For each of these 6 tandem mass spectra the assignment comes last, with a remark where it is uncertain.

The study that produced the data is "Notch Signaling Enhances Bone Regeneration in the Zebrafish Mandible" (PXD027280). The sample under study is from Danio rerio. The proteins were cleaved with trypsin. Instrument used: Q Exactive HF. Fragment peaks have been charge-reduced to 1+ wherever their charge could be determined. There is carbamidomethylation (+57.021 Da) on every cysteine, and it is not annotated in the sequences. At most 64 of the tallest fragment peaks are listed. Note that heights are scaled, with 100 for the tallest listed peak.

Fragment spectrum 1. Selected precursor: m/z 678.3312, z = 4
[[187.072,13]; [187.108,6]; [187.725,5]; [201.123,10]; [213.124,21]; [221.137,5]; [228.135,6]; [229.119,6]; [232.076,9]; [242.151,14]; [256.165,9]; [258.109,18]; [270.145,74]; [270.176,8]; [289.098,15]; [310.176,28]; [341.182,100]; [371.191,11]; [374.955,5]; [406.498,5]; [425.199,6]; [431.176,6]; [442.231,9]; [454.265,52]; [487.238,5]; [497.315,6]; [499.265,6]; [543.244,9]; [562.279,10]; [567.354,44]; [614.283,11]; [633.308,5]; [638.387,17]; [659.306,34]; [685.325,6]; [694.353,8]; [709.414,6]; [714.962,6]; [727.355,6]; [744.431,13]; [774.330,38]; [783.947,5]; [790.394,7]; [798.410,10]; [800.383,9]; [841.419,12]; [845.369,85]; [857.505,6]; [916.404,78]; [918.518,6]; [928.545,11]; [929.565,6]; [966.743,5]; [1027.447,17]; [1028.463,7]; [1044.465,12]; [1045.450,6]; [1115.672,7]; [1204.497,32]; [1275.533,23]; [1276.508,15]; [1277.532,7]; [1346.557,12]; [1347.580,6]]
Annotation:
y2 +YK: 310.176
y3 +D: 425.199
y5 +SF: 659.306
y6 +D: 774.330
y7 +A: 845.369
y8 +A: 916.404
y9 +Q: 1044.465
y10 +C: 1204.497
y11 +A: 1275.533
y12 +A: 1346.557
b2 +(ac)-AV: 213.124
b3 +G: 270.145
b4 +A: 341.182
b5 +L: 454.265
b6 +L: 567.354
b7 +A: 638.387
y9-NH3: 1027.447
y20-NH3^2+: 1028.463
a3: 242.151
internal-AD: 187.072
internal-VGA: 228.135
internal-AC: 232.076
internal-LAA: 256.165
internal-AAD: 258.109
internal-CQ: 289.098
internal-DAAL: 371.191
Plausible peptides: {"(ac)-AVGALLAAADVDAALAACQAADSFDYK": "99%"}
Cleavages seen: 16 of 26; Protein match: Parvalbumin (pvalb1, Q804W0); Protein's organism: Danio rerio

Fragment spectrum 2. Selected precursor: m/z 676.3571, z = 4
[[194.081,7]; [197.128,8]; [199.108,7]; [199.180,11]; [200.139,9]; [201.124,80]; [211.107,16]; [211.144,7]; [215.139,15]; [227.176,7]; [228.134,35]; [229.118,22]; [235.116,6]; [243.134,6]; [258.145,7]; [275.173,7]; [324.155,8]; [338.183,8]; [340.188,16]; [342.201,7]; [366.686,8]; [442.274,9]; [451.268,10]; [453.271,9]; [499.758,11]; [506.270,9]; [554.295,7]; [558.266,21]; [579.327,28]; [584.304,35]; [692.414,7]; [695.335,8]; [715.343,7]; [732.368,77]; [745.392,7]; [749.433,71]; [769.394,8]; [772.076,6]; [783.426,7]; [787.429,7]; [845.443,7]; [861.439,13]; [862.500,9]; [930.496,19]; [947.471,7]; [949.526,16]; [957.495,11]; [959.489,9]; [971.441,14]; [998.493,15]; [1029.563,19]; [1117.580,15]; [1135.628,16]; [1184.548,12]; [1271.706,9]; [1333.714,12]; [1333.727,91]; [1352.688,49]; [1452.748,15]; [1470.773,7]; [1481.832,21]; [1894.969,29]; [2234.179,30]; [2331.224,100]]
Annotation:
y2 +YR: 338.183
y3 +L: 451.268
y4 +Q: 579.327
y5 +L: 692.414
y6 +G: 749.433
y7 +L: 862.500
y9 +WS: 1135.628
y11 +PT: 1333.727
y12 +H: 1470.773
y16: 1894.969
y19 +PEI: 2234.179
y19^2+: 1117.580
y19^3+: 745.392
y20 +P: 2331.224
b2 +VQ: 228.134
b7: 695.335
b2-NH3: 211.107
a2: 200.139
internal-PT: 199.108
internal-IS: 201.124
internal-EI-CO: 215.139
internal-EI: 243.134
internal-SLG: 258.145
internal-PPE: 324.155
internal-PEI: 340.188
Plausible peptides: {"VQGSPPEISSLHHPTWSLGLQLYR": "99%"}
Cleavages seen: 14 of 23; Protein match: Serine (Or cysteine) peptidase inhibitor, clade H, member 2 isoform X1 (serpinh2, A0AC58FZ58); Protein's organism: Danio rerio

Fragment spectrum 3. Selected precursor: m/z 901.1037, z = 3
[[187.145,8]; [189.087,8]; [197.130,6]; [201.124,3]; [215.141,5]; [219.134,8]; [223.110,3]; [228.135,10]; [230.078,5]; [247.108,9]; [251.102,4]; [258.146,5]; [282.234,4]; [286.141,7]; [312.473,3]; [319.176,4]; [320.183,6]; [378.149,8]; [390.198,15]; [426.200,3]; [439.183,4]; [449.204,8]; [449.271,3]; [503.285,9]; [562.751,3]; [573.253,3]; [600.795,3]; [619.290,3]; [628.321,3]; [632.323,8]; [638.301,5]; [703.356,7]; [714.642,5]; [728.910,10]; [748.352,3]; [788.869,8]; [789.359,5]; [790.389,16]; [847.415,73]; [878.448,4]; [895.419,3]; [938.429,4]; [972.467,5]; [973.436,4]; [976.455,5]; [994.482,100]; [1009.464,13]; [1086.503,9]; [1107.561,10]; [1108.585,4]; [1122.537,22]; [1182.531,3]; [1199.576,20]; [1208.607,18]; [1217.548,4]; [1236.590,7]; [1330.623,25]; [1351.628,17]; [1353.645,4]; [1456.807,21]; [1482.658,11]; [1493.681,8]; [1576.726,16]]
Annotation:
y3 +NEK: 390.198
y4 +I: 503.285
y5 +E: 632.323
y6 +A: 703.356
y7 +S: 790.389
y8 +G: 847.415
y9 +F: 994.482
y10 +I: 1107.561
y11 +T: 1208.607
b3 +LGD: 286.141
b4 +Y: 449.204
b8: 972.467
b9 +N: 1086.503
b10 +L: 1199.576
b11 +M: 1330.623
b12 +Y: 1493.681
y9-H2O: 976.455
y12-H2O: 1353.645
b13-H2O: 1576.726
b13-H2O^2+: 788.869
b13-NH3^2+: 789.359
a3: 258.146
precursor-NH3^3+: 895.419
internal-IS: 201.124
internal-NL: 228.135
Plausible peptides: {"LGDYISWHNLMYTIFGSAEINEK": "99%"}
Cleavages seen: 15 of 22; Protein match: Pentraxin family member (apcs, A0A8M1Q134); Protein's organism: Danio rerio

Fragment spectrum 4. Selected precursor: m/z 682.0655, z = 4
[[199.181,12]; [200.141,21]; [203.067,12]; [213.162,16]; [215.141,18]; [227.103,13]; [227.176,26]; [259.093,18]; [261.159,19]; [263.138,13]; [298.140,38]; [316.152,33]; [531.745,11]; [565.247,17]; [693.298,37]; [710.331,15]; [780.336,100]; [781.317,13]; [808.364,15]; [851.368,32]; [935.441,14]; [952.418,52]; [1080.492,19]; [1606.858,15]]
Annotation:
y4: 565.247
y6 +GA: 693.298
y7 +S: 780.336
y8 +A: 851.368
y9 +T: 952.418
y10 +Q: 1080.492
b2 +DS: 203.067
b3 +I: 316.152
y10-H2O^2+: 531.745
b3-H2O: 298.140
internal-IL-CO: 199.181
internal-IL: 227.176
internal-EE: 259.093
Plausible peptides: {"DSILGLMWAAEEESLQTASGACTER": "45%", "DSILGLMWAAEEESIQTASGACTER": "45%"}

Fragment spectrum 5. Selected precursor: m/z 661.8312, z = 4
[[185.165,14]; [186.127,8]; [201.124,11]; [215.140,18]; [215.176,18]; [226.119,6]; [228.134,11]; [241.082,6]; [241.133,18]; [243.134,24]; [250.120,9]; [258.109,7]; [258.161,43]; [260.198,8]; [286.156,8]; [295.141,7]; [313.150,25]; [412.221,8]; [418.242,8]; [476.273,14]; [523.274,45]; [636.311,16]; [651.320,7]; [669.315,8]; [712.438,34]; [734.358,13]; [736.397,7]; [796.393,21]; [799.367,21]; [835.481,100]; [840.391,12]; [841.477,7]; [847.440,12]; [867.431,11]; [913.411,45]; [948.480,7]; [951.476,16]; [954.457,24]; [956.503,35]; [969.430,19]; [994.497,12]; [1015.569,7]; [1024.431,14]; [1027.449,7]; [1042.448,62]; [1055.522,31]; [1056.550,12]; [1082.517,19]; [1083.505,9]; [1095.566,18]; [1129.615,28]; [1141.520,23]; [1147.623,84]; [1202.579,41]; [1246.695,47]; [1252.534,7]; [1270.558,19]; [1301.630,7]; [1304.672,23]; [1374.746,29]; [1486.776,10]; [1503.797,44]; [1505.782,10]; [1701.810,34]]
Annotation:
y2 +LK: 260.198
y4 +SE: 476.273
y5 +C: 636.311
y6 +Y: 799.367
y7 +N: 913.411
y8 +E: 1042.448
y9 +V: 1141.520
y10 +E: 1270.558
b7: 835.481
b7^2+: 418.242
b10 +PTN: 1147.623
b11 +V: 1246.695
b12 +Q: 1374.746
b13 +E: 1503.797
y8-H2O: 1024.431
b9-H2O: 1015.569
b10-H2O: 1129.615
b13-NH3: 1486.776
internal-TV: 201.124
internal-EL-CO: 215.140
internal-VQ: 228.134
internal-EL: 243.134
internal-QE: 258.109
internal-PTN-H2O: 295.141
internal-PTN: 313.150
internal-VPTN: 412.221
Plausible peptides: {"LREVHTVPTNVQEVENYCSELK": "99%"}
Cleavages seen: 11 of 21; Protein match: Plectin isoform X1 (plecb, A0A8M9PDC8); Protein's organism: Danio rerio

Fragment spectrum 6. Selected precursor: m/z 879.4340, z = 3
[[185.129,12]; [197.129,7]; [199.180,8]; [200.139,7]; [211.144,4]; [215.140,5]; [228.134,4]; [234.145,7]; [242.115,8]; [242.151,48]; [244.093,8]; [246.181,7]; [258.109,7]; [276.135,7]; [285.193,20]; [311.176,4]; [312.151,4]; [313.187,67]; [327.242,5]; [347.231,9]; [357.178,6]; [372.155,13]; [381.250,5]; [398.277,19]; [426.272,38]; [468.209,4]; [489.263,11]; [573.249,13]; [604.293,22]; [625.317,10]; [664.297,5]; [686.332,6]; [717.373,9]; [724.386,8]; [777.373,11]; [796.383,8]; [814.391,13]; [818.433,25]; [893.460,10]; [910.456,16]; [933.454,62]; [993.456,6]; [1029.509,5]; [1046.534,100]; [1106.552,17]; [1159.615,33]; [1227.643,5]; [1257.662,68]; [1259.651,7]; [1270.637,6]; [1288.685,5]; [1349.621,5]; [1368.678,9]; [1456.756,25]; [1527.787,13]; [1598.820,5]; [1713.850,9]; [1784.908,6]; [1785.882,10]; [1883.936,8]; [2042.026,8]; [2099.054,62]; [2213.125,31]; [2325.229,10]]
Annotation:
y2 +VK: 246.181
y4 +QD: 489.263
y5 +D: 604.293
y6 +L: 717.373
y7 +T: 818.433
y8 +D: 933.454
y9 +L: 1046.534
y10 +I: 1159.615
b6: 664.297
b7 +L: 777.373
b9 +SE: 993.456
b10 +L: 1106.552
b12 +NE: 1349.621
y9-NH3: 1029.509
y11-NH3: 1270.637
y19-NH3: 2213.125
b3-H2O: 242.115
internal-ELN: 357.178
Plausible peptides: {"ASTFQELSELNEQILDTLDQDVK": "99%"}
Cleavages seen: 13 of 22; Protein match: Uncharacterized protein col6a3 isoform X1 (col6a3, A0AC58GGD6); Protein's organism: Danio rerio